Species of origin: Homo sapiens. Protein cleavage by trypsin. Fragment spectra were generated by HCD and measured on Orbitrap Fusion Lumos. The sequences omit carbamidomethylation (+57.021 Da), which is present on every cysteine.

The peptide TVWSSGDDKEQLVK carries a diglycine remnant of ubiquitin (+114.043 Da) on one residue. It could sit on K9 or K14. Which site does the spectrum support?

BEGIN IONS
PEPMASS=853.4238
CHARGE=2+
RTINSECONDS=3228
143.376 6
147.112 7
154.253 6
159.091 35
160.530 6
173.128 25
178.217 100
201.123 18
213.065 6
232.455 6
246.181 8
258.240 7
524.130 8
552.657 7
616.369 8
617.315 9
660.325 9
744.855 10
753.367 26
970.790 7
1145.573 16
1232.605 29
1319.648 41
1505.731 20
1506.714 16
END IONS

Agreement with y1 at 147.112, y2 at 246.181 and y5 at 616.369 is found for K9 but not for K14. The site is K9, and the peptide is written TVWSSGDDK[GG]EQLVK.

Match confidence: 0.99
Ions assigned: y1 +K (147.112), y2 +V (246.181), y5 +EQL (616.369), y9 (1145.573), y10 +S (1232.605), y11 +S (1319.648), y11++ (660.325), y12 +W (1505.731), y12++ (753.367), b2 +TV (201.123), y12-NH3++ (744.855), a2 (173.128), imm W (159.091)